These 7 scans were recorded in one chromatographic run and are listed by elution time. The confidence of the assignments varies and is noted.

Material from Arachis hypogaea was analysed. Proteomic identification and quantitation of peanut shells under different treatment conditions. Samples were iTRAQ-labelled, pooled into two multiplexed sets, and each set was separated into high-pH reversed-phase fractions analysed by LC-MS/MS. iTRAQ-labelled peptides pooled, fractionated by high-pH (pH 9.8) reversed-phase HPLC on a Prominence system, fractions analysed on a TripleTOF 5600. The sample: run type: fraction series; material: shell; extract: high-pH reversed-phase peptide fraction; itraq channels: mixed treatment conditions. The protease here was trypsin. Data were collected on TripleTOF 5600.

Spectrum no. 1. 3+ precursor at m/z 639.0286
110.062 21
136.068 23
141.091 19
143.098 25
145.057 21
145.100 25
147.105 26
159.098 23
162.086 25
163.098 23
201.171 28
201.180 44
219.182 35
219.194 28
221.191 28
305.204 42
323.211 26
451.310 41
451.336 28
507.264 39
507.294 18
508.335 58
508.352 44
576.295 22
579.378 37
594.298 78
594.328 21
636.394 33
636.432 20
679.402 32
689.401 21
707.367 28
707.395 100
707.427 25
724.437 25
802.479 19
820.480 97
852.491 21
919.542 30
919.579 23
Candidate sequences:
1. [+304.2054]-SN[+0.9840]SILVSGESGAGK[+304.2054] [0.98]
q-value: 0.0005
Interpreted peaks: 451.31 (y1+), 508.34 (y2+), 579.38 (y3+), 636.39 (y4+), 507.26 (b2+), 594.30 (b3+), 707.40 (b4+), 820.48 (b5+), 919.54 (b6+), 576.30 (b3-H2O+)

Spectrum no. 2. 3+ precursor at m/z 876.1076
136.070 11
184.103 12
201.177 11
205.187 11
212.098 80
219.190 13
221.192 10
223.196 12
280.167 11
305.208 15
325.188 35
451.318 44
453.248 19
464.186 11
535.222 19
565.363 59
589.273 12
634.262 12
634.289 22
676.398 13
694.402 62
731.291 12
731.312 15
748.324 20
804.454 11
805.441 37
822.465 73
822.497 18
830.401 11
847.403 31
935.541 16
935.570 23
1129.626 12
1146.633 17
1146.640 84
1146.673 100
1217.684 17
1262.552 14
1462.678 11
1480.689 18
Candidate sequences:
1. YGQDAVNVGDEGGFAPNIQENK[+304.2054] [0.99]
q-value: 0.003
Interpreted peaks: 451.32 (y1+), 565.36 (y2+), 694.40 (y3+), 822.47 (y4+), 935.54 (y5+), 1146.64 (y7+), 1217.68 (y8+), 464.19 (b4+), 535.22 (b5+), 634.29 (b6+), 748.32 (b7+), 847.40 (b8+), 1262.55 (b13+), 676.40 (y3-H2O+), 804.45 (y4-H2O+), 805.44 (y4-NH3+), 1129.63 (y7-NH3+), 731.29 (b7-NH3+), 325.19 (int(PNI)), 453.25 (int(PNIQ))

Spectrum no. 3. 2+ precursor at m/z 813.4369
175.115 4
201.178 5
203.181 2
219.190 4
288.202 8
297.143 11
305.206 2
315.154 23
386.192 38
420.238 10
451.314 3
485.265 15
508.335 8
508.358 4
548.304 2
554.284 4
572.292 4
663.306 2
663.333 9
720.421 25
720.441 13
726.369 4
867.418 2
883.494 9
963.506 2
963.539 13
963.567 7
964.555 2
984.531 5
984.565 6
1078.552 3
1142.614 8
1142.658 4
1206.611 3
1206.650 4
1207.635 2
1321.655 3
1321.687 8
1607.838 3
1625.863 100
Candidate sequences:
1. [+304.2054]-DQN[+0.9840]GFISAAELR [0.75]
Interpreted peaks: 288.20 (y2+), 963.54 (y9+), 1078.55 (y10+), 1206.61 (y11+), 420.24 (b1+), 548.30 (b2+), 663.33 (b3+), 867.42 (b5+)

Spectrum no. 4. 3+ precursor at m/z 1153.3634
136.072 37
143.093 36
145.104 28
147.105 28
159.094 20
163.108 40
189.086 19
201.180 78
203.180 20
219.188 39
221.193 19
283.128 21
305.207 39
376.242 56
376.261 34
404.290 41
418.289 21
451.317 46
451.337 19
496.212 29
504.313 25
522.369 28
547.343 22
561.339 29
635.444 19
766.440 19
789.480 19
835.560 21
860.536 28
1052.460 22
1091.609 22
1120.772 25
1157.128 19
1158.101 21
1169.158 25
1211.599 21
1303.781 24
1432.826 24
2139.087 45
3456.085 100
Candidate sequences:
1. [+304.2054]-AQGLSVGSSLVEEDK[+304.2054]LDLATSLLAK[+304.2054] as its M+1 isotope [0.90]
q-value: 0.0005
Interpreted peaks: 451.32 (y1+), 522.37 (y2+), 635.44 (y3+), 835.56 (y5+), 418.29 (y5++), 376.24 (b1+), 504.31 (b2+), 561.34 (b3+), 860.54 (b6+), 1091.61 (b9+), 1303.78 (b11+), 1432.83 (b12+), 1169.16 (b17++)

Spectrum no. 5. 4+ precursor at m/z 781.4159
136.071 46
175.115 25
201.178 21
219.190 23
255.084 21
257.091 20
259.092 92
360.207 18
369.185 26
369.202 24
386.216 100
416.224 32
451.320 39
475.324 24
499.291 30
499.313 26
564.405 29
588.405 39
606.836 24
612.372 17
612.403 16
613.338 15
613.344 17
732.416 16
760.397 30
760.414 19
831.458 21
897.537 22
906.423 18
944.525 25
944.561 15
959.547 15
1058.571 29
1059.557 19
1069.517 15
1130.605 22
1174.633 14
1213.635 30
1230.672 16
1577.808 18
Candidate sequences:
1. [+304.2054]-GHNFALNATFAEIDAANYDGLLLPGGR as its M+1 isotope [0.75]
2. [+304.2054]-GHNFALN[+0.9840]ATFAEIDAANYDGLLLPGGR [0.10]
Interpreted peaks (best match): 386.22 (y4+), 612.37 (y6+), 1174.63 (y11+), 499.29 (b2+), 613.34 (b3+), 760.40 (b4+), 831.46 (b5+), 416.22 (b5++), 944.53 (b6+), 1058.57 (b7+), 1230.67 (b9+), 1577.81 (b12+), 369.19 (y4-NH3+), 1213.64 (b9-NH3+), 606.84 (b9-H2O++), 732.42 (a4+)

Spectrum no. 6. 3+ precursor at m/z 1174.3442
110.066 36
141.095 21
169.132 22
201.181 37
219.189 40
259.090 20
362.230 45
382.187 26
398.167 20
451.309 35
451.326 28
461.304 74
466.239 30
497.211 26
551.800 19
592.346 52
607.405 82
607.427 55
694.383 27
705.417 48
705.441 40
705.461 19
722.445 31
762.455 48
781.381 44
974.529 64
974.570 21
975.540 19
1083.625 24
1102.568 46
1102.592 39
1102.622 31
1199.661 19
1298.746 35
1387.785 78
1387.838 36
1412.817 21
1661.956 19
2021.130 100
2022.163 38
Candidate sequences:
1. [+304.2054]-GVMLGPDQPVILHMLDIPPAAESLN[+0.9840]GVK[+304.2054] [0.90]
Interpreted peaks: 451.33 (y1+), 607.41 (y3+), 722.45 (y4+), 1387.79 (y11+), 694.38 (y11++), 362.23 (b1+), 461.30 (b2+), 592.35 (b3+), 705.42 (b4+), 762.46 (b5+), 974.53 (b7+), 1102.59 (b8+), 1199.66 (b9+), 1661.96 (b13+), 2021.13 (b16+), 398.17 (int(GPDQ)), 975.54 (b7+ 13C)

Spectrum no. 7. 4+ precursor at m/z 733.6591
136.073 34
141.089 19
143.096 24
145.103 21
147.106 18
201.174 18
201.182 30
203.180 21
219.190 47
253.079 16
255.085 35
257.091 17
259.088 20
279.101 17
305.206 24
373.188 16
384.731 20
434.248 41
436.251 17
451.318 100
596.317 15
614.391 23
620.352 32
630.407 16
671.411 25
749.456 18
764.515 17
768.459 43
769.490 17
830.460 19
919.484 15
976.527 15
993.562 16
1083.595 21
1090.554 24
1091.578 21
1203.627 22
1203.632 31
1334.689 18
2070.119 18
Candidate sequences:
1. [+304.2054]-EWIGGENIMAVAYDVPIPGYK[+304.2054] as its M+1 isotope [0.90]
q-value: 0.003
Interpreted peaks: 451.32 (y1+), 614.39 (y2+), 671.41 (y3+), 768.46 (y4+), 384.73 (y4++), 434.25 (b1+), 1090.55 (b7+), 1203.63 (b8+), 1334.69 (b9+), 136.07 (imm Y)